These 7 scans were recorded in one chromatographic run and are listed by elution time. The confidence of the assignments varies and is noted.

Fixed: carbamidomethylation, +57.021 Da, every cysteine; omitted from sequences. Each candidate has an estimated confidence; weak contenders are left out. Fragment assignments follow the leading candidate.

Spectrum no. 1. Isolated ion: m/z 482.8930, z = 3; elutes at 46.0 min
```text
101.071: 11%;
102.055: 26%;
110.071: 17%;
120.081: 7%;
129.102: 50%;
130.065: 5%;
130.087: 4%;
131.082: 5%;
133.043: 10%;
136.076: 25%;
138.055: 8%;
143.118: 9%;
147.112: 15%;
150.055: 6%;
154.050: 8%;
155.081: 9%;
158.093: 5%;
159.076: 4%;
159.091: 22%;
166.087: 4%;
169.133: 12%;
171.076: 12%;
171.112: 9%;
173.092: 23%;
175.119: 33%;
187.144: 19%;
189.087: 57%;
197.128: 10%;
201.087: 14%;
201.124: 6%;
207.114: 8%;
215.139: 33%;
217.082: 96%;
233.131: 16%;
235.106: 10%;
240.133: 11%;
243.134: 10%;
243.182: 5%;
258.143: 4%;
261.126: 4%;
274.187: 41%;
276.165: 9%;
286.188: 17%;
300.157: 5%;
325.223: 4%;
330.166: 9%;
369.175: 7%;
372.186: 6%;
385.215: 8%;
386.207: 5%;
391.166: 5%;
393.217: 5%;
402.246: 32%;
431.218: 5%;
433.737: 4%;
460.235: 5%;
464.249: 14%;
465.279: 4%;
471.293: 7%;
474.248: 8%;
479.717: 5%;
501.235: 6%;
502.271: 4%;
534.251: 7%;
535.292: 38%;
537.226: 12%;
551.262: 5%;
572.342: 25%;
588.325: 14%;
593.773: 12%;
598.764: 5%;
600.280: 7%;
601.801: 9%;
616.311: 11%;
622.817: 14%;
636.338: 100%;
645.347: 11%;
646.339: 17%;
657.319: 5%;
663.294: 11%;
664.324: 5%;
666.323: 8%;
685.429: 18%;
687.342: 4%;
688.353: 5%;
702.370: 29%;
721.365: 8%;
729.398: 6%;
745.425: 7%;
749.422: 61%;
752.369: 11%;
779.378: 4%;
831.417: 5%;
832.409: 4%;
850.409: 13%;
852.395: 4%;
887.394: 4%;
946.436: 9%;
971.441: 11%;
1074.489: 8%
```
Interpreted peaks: y1 (175.119) | y2 (276.165) | y4 (534.251) | y5 (663.294) | y7 (887.394) | y8^2 (479.717) | y9^2 (537.226) | y10^2 (593.773) | b2 (261.126) | y1-NH3 (158.093) | b2-CH4SO (197.128) | a2 (233.131) | imm E (102.055) | imm H (110.071)
Candidates: {"M[Oxidation]LIDASHEEETR": "90%"}
Another precursor seems to contribute: LEKQDEGGWQVR [z=3] - b2 (243.134) | y2 (274.187) | y3 (402.246) | y4 (588.325) | y5 (645.347) | y6 (702.370) | y8 (946.436)

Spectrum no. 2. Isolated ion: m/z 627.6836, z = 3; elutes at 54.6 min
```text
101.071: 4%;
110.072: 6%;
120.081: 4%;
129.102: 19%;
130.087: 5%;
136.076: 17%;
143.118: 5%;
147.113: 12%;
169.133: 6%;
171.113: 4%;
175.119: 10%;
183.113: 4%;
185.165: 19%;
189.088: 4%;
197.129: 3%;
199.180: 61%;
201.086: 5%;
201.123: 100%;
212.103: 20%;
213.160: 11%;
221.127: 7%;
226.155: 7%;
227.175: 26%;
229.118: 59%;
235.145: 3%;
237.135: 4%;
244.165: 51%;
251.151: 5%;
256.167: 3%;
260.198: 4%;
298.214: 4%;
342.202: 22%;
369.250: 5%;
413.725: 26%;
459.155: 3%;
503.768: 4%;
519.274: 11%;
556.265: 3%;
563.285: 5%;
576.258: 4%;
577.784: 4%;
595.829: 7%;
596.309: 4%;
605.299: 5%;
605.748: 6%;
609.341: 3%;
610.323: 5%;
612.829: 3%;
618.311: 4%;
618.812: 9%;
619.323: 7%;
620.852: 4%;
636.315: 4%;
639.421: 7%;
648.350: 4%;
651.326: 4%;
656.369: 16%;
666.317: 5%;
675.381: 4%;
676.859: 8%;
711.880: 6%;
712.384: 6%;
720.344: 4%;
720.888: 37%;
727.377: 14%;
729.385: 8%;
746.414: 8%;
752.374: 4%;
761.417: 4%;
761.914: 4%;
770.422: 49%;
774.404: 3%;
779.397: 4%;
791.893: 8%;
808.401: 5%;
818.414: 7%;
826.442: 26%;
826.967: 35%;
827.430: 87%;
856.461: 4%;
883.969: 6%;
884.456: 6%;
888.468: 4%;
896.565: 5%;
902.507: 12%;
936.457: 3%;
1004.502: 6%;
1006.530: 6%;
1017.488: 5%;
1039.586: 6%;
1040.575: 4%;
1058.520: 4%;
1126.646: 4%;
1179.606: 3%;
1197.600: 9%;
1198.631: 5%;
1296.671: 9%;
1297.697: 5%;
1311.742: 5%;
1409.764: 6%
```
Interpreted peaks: y1 (147.113) | y2 (244.165) | y6 (639.421) | y8 (896.565) | y10 (1126.646) | y11^2 (620.852) | y12^2 (656.369) | y13^2 (720.888) | y14^2 (770.422) | y15^2 (826.967) | b2 (229.118) | b3 (342.202) | y1-H2O (129.102) | y1-NH3 (130.087) | y2-H2O (226.155) | y13-H2O^2 (711.880) | y13-NH3^2 (712.384) | y14-H2O^2 (761.417) | y14-NH3^2 (761.914) | a2 (201.123)
Candidates: {"DIIVEANTEEKPAKVPK": "99%"}
Another precursor seems to contribute: IIAETGAGQHGVASATVAAR [z=3] - y1 (175.119) | b2 (227.175) | b3 (298.214) | y7 (675.381) | y8 (746.414) | y10 (902.507)

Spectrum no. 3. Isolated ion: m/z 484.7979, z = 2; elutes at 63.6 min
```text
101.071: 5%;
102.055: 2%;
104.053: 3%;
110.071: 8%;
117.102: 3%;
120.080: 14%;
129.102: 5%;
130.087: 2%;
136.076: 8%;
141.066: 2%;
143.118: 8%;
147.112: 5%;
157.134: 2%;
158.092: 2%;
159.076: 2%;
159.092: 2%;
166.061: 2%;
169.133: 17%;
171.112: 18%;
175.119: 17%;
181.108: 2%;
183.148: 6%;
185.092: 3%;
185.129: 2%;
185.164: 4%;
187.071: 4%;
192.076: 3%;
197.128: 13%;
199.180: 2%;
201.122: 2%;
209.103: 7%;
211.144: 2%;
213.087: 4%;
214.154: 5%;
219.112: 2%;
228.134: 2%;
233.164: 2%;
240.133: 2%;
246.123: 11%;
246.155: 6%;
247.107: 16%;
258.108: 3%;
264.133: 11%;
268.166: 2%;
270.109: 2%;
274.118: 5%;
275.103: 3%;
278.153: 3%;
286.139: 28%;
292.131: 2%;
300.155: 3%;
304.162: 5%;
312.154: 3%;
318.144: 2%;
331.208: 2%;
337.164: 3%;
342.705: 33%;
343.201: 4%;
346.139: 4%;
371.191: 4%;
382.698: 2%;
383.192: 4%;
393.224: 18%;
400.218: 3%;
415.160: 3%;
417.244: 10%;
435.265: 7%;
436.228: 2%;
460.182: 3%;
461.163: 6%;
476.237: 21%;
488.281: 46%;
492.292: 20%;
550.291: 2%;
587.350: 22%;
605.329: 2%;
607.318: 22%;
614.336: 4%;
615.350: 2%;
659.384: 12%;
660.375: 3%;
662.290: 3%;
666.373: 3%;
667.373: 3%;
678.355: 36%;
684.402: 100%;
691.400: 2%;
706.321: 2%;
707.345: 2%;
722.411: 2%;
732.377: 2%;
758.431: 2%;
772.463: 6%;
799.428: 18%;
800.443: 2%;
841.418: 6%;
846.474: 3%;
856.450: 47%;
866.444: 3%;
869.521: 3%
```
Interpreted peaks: y1 (175.119) | y2 (246.155) | y6 (659.384) | y7 (772.463) | y8 (869.521) | y8^2 (435.265) | b2 (197.128) | y1-NH3 (158.092) | a2 (169.133)
Candidates: {"VPISNVIAR": "80%", "another sequence or form": "20%"}
Another precursor seems to contribute: LGDPVALER [z=2] - b2 (171.112) | b3 (286.139) | y2 (304.162) | b4 (383.192) | y3 (417.244) | y4 (488.281) | y5 (587.350) | y6 (684.402) | y7 (799.428) | y8 (856.450)

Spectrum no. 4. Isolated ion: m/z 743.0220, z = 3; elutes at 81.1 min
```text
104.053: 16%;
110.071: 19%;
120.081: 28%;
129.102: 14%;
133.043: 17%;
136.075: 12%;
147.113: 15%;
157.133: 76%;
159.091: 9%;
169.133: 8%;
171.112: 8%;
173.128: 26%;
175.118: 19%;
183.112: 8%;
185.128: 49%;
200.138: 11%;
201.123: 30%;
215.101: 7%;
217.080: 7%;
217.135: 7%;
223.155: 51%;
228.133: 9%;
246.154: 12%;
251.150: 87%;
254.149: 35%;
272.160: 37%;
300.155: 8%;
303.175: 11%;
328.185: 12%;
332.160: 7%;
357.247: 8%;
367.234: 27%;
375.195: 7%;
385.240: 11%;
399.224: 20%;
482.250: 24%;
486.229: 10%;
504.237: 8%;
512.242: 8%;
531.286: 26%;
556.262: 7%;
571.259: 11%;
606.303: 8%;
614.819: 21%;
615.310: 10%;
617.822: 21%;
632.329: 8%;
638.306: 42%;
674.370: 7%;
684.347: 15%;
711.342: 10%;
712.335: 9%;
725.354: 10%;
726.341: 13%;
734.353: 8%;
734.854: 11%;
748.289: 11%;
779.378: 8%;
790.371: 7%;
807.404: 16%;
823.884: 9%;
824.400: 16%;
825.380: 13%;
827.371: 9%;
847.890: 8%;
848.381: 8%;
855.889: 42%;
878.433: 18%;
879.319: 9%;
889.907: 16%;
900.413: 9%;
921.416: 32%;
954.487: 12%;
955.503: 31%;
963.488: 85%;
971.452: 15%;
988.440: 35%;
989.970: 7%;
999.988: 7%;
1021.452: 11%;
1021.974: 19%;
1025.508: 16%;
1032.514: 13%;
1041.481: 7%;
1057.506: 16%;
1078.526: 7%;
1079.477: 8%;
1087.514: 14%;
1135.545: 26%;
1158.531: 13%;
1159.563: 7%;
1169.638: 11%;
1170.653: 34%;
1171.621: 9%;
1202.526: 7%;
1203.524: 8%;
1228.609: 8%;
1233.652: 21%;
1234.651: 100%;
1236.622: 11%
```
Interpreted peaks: y1 (175.118) | y2 (246.154) | y3 (375.195) | y4 (504.237) | y5 (632.329) | y8 (963.488) | y8^2 (482.250) | y9 (1078.526) | y10 (1135.545) | y16^2 (827.371) | y17^2 (855.889) | y18^2 (921.416) | y20^2 (1021.452) | b2 (185.128) | b3 (272.160) | b4 (385.240) | y4-H2O (486.229) | y5-NH3 (615.310) | y15-NH3^2 (790.371) | b3-H2O (254.149) | b4-H2O (367.234) | a2 (157.133) | a4 (357.247) | int PSF (332.160) | imm M (104.053) | imm F (120.081)
Candidates: {"AISLMGGGTGM[Oxidation]VGDPSFKEEAR at M+1": "90%"}

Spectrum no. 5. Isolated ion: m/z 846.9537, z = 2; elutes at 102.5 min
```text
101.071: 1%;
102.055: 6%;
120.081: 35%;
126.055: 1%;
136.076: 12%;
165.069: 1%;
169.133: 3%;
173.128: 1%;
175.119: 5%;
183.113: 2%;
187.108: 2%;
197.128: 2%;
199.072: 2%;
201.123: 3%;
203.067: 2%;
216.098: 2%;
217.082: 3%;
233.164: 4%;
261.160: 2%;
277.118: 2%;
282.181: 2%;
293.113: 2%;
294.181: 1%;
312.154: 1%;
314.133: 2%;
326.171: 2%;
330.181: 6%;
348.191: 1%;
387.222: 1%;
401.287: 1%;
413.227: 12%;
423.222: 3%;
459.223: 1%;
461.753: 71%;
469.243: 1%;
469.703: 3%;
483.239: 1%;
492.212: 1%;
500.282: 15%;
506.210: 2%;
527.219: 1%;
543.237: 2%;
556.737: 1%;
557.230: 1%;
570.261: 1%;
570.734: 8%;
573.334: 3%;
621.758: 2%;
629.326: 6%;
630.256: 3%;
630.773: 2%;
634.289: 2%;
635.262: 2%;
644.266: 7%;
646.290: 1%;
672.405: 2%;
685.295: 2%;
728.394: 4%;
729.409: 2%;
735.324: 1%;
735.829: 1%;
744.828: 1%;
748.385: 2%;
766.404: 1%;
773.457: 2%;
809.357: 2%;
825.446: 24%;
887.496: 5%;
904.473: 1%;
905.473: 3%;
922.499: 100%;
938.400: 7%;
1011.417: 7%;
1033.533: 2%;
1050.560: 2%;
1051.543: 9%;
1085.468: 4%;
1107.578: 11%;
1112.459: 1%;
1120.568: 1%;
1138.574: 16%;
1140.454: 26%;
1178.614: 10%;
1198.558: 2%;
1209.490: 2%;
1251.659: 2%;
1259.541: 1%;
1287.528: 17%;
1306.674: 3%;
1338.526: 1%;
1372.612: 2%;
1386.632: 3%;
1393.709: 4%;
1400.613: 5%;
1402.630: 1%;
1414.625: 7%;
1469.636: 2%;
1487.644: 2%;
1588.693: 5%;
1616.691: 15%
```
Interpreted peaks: y1 (175.119) | y3 (401.287) | y5 (573.334) | y6 (672.405) | y7 (773.457) | y8 (887.496) | y9 (1050.560) | y10 (1107.578) | y11 (1178.614) | y12 (1306.674) | y13 (1393.709) | b2 (187.108) | b4 (387.222) | b11 (1120.568) | y9-NH3 (1033.533) | b3-H2O (282.181) | imm Q (101.071) | imm Y (136.076)
Candidates: {"VSISQAGYNTVGDLLR": "90%"}
Another precursor seems to contribute: SDPNRDYYEFLSEPPVEPVER [z=3] - b2 (203.067) | y4 (500.282) | b5 (570.261) | y5 (629.326) | y6 (728.394) | y7 (825.446) | y8 (922.499) | b8 (1011.417) | y9 (1051.543) | y10 (1138.574) | b9 (1140.454) | y11 (1251.659) | b10 (1287.528) | b11 (1400.613) | b12 (1487.644) | b13 (1616.691)

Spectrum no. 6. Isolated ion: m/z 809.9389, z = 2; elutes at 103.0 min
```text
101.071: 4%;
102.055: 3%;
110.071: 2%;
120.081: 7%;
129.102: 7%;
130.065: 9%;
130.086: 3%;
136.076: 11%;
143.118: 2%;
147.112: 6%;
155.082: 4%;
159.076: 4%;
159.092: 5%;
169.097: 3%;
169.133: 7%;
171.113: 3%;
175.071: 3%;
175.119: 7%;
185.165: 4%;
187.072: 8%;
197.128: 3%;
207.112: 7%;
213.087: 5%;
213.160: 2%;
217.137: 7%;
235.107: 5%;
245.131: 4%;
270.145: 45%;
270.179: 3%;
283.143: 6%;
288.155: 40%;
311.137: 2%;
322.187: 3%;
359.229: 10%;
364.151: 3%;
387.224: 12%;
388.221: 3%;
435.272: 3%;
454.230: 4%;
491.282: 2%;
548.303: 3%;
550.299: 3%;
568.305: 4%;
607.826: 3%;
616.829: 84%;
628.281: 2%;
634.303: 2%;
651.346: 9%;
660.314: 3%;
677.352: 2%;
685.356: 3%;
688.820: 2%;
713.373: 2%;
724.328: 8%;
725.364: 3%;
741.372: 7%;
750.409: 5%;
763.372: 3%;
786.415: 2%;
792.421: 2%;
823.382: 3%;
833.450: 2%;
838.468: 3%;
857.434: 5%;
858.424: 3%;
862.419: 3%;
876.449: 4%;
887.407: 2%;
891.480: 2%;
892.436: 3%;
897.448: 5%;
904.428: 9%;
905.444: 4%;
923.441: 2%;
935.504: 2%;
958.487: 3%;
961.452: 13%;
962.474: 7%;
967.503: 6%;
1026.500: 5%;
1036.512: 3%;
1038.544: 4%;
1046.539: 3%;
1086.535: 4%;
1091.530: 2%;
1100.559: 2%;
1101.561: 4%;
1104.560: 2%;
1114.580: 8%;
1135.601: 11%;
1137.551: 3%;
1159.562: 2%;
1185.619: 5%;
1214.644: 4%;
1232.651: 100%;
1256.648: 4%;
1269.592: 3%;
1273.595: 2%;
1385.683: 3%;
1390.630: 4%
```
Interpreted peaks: y1 (147.112) | y5 (548.303) | y6 (677.352) | y8 (891.480) | y9 (1038.544) | y10 (1135.601) | y10^2 (568.305) | y11 (1232.651) | y11^2 (616.829) | b2 (175.071) | b3 (288.155) | b4 (387.224) | y1-H2O (129.102) | y1-NH3 (130.086) | y6-NH3 (660.314) | y11-H2O (1214.644) | y11-H2O^2 (607.826) | b3-H2O (270.145) | a4 (359.229) | int VP-CO (169.133) | int LV-CO (185.165) | int VP (197.128) | int LV (213.160) | int PPFTLE (685.356) | imm Q (101.071) | imm E (102.055) | imm F (120.081)
Candidates: {"SSLVPPFTLETATQK": "99%"}

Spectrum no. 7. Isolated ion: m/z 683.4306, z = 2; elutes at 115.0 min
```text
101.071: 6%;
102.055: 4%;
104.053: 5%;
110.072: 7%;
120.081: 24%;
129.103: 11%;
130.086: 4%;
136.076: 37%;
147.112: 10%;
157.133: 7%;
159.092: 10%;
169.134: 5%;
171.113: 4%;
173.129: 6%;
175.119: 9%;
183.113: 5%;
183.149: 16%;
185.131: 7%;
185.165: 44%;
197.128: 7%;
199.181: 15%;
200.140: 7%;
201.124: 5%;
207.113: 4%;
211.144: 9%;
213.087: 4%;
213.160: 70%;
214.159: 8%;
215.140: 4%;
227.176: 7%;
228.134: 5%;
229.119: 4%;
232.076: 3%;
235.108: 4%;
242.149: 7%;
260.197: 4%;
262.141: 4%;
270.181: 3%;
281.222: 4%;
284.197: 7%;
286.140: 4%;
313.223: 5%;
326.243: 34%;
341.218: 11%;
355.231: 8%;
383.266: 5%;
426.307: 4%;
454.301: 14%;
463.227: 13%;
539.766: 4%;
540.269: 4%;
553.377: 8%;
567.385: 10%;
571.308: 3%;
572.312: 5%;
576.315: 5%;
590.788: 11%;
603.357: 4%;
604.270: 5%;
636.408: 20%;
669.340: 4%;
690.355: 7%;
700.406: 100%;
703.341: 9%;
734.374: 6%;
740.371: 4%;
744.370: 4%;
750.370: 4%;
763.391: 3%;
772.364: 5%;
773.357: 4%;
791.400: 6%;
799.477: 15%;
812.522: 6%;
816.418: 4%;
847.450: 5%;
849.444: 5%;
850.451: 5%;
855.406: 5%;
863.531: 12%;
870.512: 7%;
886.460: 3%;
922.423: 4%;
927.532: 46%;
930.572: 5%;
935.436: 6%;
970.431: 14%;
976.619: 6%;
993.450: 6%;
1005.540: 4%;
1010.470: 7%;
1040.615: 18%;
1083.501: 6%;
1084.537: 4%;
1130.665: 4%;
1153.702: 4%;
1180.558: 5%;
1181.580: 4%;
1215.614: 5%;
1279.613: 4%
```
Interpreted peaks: y1 (147.112) | y5 (603.357) | y6 (700.406) | y7 (799.477) | y8 (870.512) | y9 (927.532) | y10 (1040.615) | y11 (1153.702) | b2 (213.160) | b3 (326.243) | b6 (567.385) | y1-H2O (129.103) | y1-NH3 (130.086) | y6-CH4SO (636.408) | y9-CH4SO (863.531) | y10-CH4SO (976.619) | a2 (185.165) | int GAV (228.134) | int IGA (242.149) | int IGAV (341.218) | int VIIG (383.266) | imm M (104.053)
Candidates: {"LVIIGAVPPLM[Oxidation]VK": "45%", "LVIIGAVPPIM[Oxidation]VK": "45%"}
Mass alone cannot separate the I and L versions.
Another precursor seems to contribute: VLAATDPVSGGPMVDM[Oxidation]ILDK [z=3] - y2 (262.141) | b3 (284.197) | b4 (355.231) | b6 (571.308) | y6 (750.370)

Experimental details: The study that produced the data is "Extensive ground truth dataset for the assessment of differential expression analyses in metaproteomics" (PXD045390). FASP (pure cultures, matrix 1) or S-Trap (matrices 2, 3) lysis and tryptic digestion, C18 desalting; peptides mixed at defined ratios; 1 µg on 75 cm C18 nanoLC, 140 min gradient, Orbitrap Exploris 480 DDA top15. The protein sample was treated with trypsin for digestion. Instrument and fragmentation method: Orbitrap Exploris 480, HCD.